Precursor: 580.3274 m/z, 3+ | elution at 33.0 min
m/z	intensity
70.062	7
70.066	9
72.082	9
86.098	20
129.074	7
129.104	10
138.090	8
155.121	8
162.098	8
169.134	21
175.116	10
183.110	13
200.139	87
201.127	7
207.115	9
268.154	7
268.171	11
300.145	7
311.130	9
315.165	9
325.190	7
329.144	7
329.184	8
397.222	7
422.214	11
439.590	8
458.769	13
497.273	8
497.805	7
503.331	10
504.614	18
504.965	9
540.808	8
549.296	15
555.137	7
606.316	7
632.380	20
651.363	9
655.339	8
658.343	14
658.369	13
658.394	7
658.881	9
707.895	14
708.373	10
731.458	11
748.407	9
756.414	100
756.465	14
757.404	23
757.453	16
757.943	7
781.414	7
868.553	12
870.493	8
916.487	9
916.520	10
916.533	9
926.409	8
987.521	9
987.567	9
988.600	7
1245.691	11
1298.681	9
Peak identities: 175.116 is y1 +R; 503.331 is y4 +TVK; 632.380 is y5 +E; 731.458 is y6 +V; 916.520 is y8 +GQ; 458.769 is y8^2; 987.567 is y9 +A; 658.343 is y12^2 +AEQ; 707.895 is y13^2 +V; 756.414 is y14^2 +P; 504.614 is y14^3; 325.190 is b3 +NLP; 549.296 is y10-H2O^2; 1298.681 is y12-NH3; 606.316 is b6-H2O; 200.139 is a2; 329.144 is internal AEQ; 70.066 is imm(P); 72.082 is imm(V); 86.098 is imm(L/I)
Putative peptide: NLPVAEQAGQVETVKR
Confidence: confident, 99%
Runners-up: none close
Chemical formula: C74H127N23O25; Calculated monoisotopic mass: 1737.9373 Da; Bond coverage: 9 of 15; Measured neutral mass: 1737.960 Da

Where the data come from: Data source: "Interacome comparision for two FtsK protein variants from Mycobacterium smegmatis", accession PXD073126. Organism(s): Mycolicibacterium smegmatis MKD8. Conditions of this sample: material: cell lysate; genotype: N-terminally truncated FtsK-HaloTag (sFtsK-HT); time: exponential phase (OD600 about 0.8); extract: HaloTag affinity pull-down, on-bead tryptic digest. Proteins were proteolysed with trypsin. Which instrument? Synapt XS.